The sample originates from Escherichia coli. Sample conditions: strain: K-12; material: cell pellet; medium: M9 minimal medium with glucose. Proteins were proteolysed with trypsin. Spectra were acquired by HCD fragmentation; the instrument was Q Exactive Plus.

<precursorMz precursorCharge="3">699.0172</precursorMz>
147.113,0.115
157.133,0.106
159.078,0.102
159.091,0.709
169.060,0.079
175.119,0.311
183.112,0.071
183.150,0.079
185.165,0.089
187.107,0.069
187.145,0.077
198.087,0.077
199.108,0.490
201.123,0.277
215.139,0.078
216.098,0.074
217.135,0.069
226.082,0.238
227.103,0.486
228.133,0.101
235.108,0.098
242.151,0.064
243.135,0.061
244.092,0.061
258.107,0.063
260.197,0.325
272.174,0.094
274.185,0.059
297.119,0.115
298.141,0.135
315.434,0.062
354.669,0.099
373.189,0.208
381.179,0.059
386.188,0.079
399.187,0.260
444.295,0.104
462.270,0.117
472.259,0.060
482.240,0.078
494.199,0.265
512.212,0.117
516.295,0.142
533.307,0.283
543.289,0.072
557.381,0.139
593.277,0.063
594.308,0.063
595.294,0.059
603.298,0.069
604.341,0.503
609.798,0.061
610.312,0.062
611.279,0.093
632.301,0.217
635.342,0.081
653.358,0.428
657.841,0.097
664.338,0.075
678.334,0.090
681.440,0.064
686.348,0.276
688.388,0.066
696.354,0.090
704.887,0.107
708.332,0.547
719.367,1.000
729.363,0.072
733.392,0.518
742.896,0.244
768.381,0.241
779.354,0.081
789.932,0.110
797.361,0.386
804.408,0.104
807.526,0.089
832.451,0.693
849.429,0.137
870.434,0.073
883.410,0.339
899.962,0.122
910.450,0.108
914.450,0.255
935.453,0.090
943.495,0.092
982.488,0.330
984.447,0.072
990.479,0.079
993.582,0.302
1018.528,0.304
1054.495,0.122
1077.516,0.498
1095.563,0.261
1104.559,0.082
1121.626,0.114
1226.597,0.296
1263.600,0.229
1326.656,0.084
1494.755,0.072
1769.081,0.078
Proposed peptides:
1. LRESGWQGYWIDAASSLR	0.99
Elemental formula: C94H139N27O28
Matched intensity: 33%
Bond coverage: 10 of 17
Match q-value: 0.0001
Protein: Aspartate-semialdehyde dehydrogenase (asd, P0A9R0)
Residues: 85-102
Species: Escherichia coli
Fragment matches: y7 at 719.367 | imm. W at 159.091 | y8 at 832.451 | y6 at 604.341 | b9 at 1077.516 | y17-H2O++ at 982.488 | y1 at 175.119 | y9 at 1018.528 | y5 at 533.307 | b8 at 914.450 | y13-NH3++ at 768.381 | b10 at 1263.600 | b10++ at 632.301 | y4 at 462.270 | b6 at 729.363 | b5 at 543.289 | internal DAA at 258.107